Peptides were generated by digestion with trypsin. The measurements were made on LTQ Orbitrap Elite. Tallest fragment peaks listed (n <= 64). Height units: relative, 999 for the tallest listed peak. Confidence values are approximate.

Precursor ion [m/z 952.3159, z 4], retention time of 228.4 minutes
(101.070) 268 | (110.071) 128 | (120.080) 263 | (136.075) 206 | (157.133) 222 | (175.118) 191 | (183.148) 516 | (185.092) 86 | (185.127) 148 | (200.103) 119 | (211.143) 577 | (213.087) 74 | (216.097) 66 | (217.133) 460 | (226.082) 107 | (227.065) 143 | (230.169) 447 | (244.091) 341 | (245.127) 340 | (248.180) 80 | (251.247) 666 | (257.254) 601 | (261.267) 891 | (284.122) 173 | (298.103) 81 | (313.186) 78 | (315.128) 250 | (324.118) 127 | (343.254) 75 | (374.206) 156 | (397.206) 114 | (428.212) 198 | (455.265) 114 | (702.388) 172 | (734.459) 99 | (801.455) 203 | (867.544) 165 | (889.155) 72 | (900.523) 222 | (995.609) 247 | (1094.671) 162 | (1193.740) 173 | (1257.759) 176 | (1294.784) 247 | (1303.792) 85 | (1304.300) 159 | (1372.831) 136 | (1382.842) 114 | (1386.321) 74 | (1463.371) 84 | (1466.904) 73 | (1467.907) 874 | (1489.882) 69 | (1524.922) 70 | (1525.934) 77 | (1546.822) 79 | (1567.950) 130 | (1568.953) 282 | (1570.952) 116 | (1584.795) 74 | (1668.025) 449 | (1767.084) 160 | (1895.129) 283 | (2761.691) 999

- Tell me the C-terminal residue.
  Arginine, symbol R.

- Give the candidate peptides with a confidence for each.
  LAQDPFPLYPGEILK[TMT6plex]QVVTPLK[TMT6plex]VVAANSALR 99%

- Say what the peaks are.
  y1 +R 175.118
y7 702.388
y8 +V 801.455
y9 +V 900.523
y10 +K[TMT6plex] 1257.759
y12 +PL 1467.907
y12(2+) 734.459
y13 +T 1568.953
y14 +V 1668.025
y15 +V 1767.084
y16 +Q 1895.129
y20(2+) 1304.300
y22 +PG 2761.691
y25(2+) +PLY 1567.950
y26(3+) +F 1094.671
b2 +LA 185.127
b3 +Q 313.186
b4 +D 428.212
y22-NH3(2+) 1372.831
a2 157.133
internal PGE 284.122
internal AQD 315.128
internal PLY 374.206
internal PGEI 397.206
internal PFPL 455.265
internal PGEILK[TMT6plex] 867.544
imm Q 101.070
imm F 120.080
imm Y 136.075
cleaved tag 230.169

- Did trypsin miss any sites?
  2, C-terminal to K15 and K22.